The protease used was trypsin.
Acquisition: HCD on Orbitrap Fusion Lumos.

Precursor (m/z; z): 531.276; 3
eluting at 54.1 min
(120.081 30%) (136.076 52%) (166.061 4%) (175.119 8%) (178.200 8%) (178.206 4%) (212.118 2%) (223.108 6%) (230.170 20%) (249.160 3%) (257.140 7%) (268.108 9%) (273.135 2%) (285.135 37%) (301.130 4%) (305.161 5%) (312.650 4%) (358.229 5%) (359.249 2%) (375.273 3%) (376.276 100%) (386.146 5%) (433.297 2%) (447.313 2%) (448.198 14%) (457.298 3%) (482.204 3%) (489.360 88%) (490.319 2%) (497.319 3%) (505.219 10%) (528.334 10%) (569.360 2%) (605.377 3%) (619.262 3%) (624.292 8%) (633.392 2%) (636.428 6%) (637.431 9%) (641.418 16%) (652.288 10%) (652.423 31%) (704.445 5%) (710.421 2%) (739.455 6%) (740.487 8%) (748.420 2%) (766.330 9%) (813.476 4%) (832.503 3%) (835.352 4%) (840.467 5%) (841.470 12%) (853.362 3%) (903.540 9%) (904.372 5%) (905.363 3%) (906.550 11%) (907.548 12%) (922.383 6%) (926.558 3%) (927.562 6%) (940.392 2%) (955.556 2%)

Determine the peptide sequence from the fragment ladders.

The precursor ion (m/z 531.276, charge 3+) has a neutral mass of 1590.806 Da.

y ions read from the C-terminal end; the starting point is water plus a proton (19.018):
y1 376.276: +357.258 = K(+229.16)
y2 489.360: +113.084 = L/I
y3 652.423: +163.063 = Y
y4 739.455: +87.032 = S
What is left from the last y ion to MH+: 852.36 = a gap, left open

From a start of one proton (1.007), the b ions read from the N-terminal end:
b2 285.135: +284.128 = possibly F + H
b3 448.198: +163.063 = Y
b4 505.219: +57.021 = G
b5 652.288: +147.069 = F
b6 766.330: +114.042 = N
b7 853.362: +87.032 = S
b8 940.392: +87.030 = S
The last b ion falls 633.41 short of MH+ minus water, which corresponds to a gap, left open

These steps get as far as {284.128}YGFNSSYLK[TMT6plex], leaving the gaps open. L = Leu or Ile.

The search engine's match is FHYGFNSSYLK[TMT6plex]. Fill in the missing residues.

284.128: FH, 284.127 by calculation
Total: 1590.803 Da calculated, 1590.806 Da from the precursor.

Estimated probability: 99%
Fragment assignments: 120.081 -> imm. F, 136.076 -> imm. Y, 230.170 -> tag ion, 257.140 -> a2, 273.135 -> HY-CO internal, 285.135 -> b2, 301.130 -> HY internal, 359.249 -> y1-NH3, 376.276 -> y1, 448.198 -> b3, 482.204 -> YGFN internal, 489.360 -> y2, 505.219 -> b4, 624.292 -> a5, 652.288 -> b5, 652.423 -> y3, 739.455 -> y4, 766.330 -> b6, 835.352 -> b7-H2O, 853.362 -> b7, 922.383 -> b8-H2O, 940.392 -> b8